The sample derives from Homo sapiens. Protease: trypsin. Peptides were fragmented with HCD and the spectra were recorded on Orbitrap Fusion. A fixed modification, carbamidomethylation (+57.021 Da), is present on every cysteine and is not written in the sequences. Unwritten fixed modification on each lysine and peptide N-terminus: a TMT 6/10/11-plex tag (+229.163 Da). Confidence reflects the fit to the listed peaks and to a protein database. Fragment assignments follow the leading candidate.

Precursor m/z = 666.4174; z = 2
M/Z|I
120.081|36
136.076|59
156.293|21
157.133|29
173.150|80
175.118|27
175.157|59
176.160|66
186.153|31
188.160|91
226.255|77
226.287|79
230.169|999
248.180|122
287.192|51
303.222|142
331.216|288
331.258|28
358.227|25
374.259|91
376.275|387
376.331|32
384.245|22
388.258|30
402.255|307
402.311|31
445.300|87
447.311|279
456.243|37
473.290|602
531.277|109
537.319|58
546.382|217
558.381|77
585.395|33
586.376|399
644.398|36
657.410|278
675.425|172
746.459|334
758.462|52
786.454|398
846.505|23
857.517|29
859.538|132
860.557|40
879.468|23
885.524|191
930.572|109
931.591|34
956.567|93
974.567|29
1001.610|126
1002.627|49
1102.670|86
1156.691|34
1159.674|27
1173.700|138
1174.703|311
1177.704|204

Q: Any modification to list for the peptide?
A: No, nothing to report.

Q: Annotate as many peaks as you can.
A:
y1	376.275
y2	447.311
y3	546.382
y4	675.425
y5	746.459
y6	859.538
y7	930.572
y8	1001.610
b1	331.216
b2	402.255
b3	473.290
b4	586.376
b5	657.410
b6	786.454
b7	885.524
b8	956.567
b2-H2O	384.245
a1	303.222
a2	374.259
a3	445.300
a4	558.381
a6	758.462
tag ion	230.169

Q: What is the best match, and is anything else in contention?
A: {"TAAIAEVAK": 0.99}

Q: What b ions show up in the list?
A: b1, b2, b3, b4, b5, b6, b7 and b8.

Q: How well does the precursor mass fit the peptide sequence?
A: By calculation the m/z is 666.4186, which means an error of -1.8 ppm.

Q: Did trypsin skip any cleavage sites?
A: None.

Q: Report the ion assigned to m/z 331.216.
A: The peak at m/z 331.216 is assigned to b1, which represents the first residue (T), charge 1+.